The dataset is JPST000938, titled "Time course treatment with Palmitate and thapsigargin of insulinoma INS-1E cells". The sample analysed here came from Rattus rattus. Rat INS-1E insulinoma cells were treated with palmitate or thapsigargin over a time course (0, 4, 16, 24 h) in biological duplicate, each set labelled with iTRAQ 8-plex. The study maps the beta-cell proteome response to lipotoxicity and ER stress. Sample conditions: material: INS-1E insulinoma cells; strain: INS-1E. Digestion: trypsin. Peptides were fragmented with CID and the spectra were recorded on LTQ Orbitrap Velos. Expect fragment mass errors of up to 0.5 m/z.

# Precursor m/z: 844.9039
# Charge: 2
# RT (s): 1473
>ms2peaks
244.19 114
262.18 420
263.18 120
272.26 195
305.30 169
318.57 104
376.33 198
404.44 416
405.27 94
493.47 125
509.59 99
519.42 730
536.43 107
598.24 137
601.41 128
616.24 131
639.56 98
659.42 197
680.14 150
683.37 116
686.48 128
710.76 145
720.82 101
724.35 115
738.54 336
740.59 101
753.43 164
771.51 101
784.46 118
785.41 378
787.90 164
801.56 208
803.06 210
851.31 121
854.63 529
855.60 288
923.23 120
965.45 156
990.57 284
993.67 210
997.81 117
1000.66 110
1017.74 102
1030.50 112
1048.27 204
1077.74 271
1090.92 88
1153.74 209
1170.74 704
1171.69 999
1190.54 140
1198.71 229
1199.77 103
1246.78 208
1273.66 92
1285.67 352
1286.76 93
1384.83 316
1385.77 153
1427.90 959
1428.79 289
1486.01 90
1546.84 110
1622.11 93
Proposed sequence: (itraq8)-VDSNDSLYGGDSR
Chance of being right: 98%
Could also be: nothing close
Modified residues: an iTRAQ 8-plex tag on the N-terminus
Chemical formula: C62[13C]7H109N20[15N]O28
Monoisotopic mass: 1687.7956 Da
Precursor error: -1.4 ppm
Matched intensity: 40%
Bonds covered: 5 of 12
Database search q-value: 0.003
Residues whose order the peaks leave open: S3-D5, S6-Y8, G9-D11, S12-R13
Peak identities:
y2-H2O	244.19
y2	262.18
a1	376.33
b1	404.44
b1 13C	405.27
b2	519.42
y8	854.63
y8 13C	855.60
b7-H2O	1017.74
y11	1170.74
b8	1198.71
b8 13C	1199.77
y12	1285.67
y12 13C	1286.76
b11	1427.90
b11 13C	1428.79